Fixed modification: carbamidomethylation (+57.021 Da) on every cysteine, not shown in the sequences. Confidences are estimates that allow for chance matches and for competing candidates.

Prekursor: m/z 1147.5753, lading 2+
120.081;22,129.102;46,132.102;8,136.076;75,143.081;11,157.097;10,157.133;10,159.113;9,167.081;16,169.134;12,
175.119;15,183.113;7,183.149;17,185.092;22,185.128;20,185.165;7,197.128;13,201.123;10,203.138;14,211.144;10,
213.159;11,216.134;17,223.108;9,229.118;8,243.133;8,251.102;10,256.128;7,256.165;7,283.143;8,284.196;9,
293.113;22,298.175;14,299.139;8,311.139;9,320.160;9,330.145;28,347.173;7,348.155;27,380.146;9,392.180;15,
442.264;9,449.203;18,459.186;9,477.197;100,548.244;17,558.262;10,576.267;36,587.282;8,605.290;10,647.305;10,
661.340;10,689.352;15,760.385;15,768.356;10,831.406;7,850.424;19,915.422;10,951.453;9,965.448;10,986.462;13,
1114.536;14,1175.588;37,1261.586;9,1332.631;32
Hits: {"MSKPVTGSYYFAPSYEVLAAL": 0.90}
PTMs: none
Molecular formula: C108H160N22O31S
Explained intensity: 46%
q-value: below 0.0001
Species: Proteus mirabilis
Precursor neutral mass: 2293.136 Da
Ion assignments: 132.102 -> y1, 203.138 -> y2, 347.173 -> b3, 951.453 -> b9, 1261.586 -> b11, 1332.631 -> b12, 185.128 -> y2-H2O, 256.165 -> y3-H2O, 330.145 -> b3-NH3, 256.128 -> APS internal, 284.196 -> VLA internal, 298.175 -> PVT internal, 348.155 -> PSY internal, 380.146 -> SYE internal, 392.180 -> YEV internal, 477.197 -> PSYE internal, 576.267 -> PSYEV internal, 605.290 -> PVTGSY internal, 689.352 -> PSYEVL internal, 120.081 -> imm F, 136.076 -> imm Y

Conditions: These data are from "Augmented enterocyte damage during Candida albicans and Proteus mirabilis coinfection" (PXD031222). The study's record names Candida albicans and Proteus mirabilis HI4320. Recorded for this sample: strain: HI4320; medium: KBM cell culture medium; treatment: none (unconditioned medium); time: 5 h. The digest was prepared with trypsin. Measurements were performed with Q Exactive HF as the instrument.